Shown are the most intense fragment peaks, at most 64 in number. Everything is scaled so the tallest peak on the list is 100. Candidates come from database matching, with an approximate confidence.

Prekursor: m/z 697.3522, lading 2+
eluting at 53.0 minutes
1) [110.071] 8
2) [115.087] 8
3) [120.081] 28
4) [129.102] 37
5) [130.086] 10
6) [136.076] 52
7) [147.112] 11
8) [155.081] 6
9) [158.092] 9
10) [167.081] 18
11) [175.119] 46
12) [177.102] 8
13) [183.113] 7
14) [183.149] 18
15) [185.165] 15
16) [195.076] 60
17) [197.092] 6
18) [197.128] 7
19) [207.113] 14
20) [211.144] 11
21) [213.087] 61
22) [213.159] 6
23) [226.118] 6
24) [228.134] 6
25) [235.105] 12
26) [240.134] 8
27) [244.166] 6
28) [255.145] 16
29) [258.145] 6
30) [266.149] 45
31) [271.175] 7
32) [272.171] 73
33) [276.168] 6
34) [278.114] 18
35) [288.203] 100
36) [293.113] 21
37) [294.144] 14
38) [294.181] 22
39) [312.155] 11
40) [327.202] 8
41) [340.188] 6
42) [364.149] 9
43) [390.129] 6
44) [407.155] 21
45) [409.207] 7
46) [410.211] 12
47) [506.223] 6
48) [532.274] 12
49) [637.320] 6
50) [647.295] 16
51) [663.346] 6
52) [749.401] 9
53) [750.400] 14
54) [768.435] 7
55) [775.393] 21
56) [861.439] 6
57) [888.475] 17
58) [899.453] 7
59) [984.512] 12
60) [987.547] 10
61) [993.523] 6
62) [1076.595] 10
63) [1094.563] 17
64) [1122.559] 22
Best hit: (+43.01)-AYEVLKDEDLR
Probability correct: 80%
Runners-up: something unlisted (confidence 20%)
Fragment matches:
175.119 y1
288.203 y2
532.274 y4
647.295 y5
775.393 y6
888.475 y7
987.547 y8
278.114 b2
407.155 b3
506.223 b4
158.092 y1-NH3
271.175 y2-NH3
136.076 imm. Y

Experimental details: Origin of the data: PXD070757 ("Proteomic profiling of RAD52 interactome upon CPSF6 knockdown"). The sample was prepared from Homo sapiens. Sample conditions: strain: HEK293T; material: cells; treatment: RAD52-FLAG bait; extract: anti-FLAG immunoprecipitation. Cleavage enzyme: trypsin. Spectra from Q Exactive, fragmentation method HCD.